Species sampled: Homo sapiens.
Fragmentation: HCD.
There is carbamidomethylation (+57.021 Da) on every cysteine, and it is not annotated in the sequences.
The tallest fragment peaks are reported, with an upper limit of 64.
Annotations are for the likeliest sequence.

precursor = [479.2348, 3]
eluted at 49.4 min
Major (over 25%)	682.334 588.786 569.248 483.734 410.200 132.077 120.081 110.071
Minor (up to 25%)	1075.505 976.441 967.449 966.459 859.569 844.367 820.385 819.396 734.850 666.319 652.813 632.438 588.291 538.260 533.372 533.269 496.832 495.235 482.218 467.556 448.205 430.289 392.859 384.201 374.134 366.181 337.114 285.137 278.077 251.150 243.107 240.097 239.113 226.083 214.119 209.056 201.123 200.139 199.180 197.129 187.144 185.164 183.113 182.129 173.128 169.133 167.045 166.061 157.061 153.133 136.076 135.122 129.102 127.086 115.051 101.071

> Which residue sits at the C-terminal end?
R (arginine).

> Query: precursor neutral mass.
Subtract 1.00728 from the m/z and multiply the result by 3: 1434.683 Da.

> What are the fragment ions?
482.218	y3 +CFR
569.248	y4 +S
682.334	y5 +I
819.396	y6 +H
410.200	y6++
966.459	y7 +F
483.734	y7++
533.269	y8++ +V
243.107	b2 +NQ
588.291	y9-H2O++
588.786	y9-NH3++
652.813	y10-NH3++
226.083	b2-NH3
173.128	IS-CO internal
183.113	IS-H2O internal
201.123	IS internal
251.150	HI internal
285.137	FH internal
384.201	VFH internal
101.071	Imm-Q
110.071	Imm-H
120.081	Imm-F

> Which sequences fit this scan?
  NQQVFHISCFR - 0.99

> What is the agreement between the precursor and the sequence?
Compared with the calculated m/z (479.2348), the error amounts to -0.1 ppm.

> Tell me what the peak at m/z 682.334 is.
Peak m/z 682.334 -> y5: the last 5 residues (ISCFR), charge 1+.

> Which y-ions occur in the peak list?
y3, y4, y5, y6, y7 and y8.